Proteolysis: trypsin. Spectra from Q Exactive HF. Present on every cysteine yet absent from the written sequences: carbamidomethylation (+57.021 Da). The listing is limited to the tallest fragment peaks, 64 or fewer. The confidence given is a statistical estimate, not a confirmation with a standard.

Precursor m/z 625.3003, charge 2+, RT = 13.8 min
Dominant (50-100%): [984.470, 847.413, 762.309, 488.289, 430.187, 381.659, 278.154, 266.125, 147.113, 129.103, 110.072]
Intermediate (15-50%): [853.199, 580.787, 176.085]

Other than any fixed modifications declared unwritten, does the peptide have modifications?
No.

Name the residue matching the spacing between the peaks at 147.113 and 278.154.
The difference is 131.041, which corresponds to methionine (M), residue mass 131.040.

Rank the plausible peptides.
AGHHCAQPLMK - almost certain

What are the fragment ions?
110.072 (Imm-H), 129.103 (y1-H2O), 147.113 (y1), 266.125 (b3), 278.154 (y2), 381.659 (b7 2+), 430.187 (b8 2+), 488.289 (y4), 762.309 (b7), 847.413 (y7), 984.470 (y8)

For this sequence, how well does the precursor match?
Calculated m/z 625.3001 implies an error of +0.4 ppm.

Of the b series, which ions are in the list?
b3, b7 and b8.